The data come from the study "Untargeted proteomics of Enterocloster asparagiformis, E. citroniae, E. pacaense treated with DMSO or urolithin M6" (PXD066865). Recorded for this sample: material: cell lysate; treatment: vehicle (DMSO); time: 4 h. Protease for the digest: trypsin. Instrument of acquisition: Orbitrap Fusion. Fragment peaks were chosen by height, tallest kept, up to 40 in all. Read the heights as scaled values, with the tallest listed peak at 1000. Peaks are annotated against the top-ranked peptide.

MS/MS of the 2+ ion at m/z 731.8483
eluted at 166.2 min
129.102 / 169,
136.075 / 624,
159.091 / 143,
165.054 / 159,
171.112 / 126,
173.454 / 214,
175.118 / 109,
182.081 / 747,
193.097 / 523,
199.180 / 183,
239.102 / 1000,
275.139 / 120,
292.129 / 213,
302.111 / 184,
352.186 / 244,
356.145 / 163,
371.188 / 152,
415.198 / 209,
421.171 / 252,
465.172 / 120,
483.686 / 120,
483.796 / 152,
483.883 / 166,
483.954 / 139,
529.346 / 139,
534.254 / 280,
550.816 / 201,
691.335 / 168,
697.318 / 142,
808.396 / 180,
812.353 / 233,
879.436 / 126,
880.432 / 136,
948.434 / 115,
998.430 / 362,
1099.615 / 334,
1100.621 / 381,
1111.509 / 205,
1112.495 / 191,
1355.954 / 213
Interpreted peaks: y1 +Y 182.081, y2 +G 239.102, y3 +I 352.186, b2 +YQ 292.129, b3 +E 421.171, b4 +L 534.254, b5 +Y 697.318, b6 +D 812.353, b7 +W 998.430, b8 +L 1111.509, int(IG) 171.112, int(DW) 302.111, int(DWL) 415.198, imm(Y) 136.075, imm(W) 159.091
Suggested sequence: YQELYDWLIGY
Confidence: 99%
Mods: none; Molecular formula: C72H95N13O20; Explained intensity: 52%; Residues whose order the peaks leave open: Y1-Q2